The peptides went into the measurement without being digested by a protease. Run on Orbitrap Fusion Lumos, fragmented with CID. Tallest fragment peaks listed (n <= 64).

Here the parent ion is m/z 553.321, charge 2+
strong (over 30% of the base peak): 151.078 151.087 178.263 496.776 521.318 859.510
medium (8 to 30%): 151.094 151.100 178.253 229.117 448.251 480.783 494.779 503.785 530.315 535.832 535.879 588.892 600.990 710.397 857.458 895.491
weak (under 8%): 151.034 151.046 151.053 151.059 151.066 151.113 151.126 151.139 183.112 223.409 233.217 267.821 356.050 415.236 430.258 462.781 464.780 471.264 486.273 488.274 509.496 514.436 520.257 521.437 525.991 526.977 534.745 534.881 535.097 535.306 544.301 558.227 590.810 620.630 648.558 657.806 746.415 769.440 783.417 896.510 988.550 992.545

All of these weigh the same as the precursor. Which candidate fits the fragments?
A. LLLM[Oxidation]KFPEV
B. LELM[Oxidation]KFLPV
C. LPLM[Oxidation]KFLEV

LPLM[Oxidation]KFLEV (C). The b and y ion matches total 6 for A, 4 for B and 9 for C.

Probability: 0.99
Fragment assignments:
895.491: y7
448.251: y7²⁺
992.545: y8
496.776: y8²⁺
471.264: b4
859.510: b7
430.258: b7²⁺
988.550: b8
494.779: b8²⁺
229.117: y2-H2O
464.780: y8-CH4SO²⁺
521.318: precursor-CH4SO²⁺
486.273: int PLM[Oxidation]K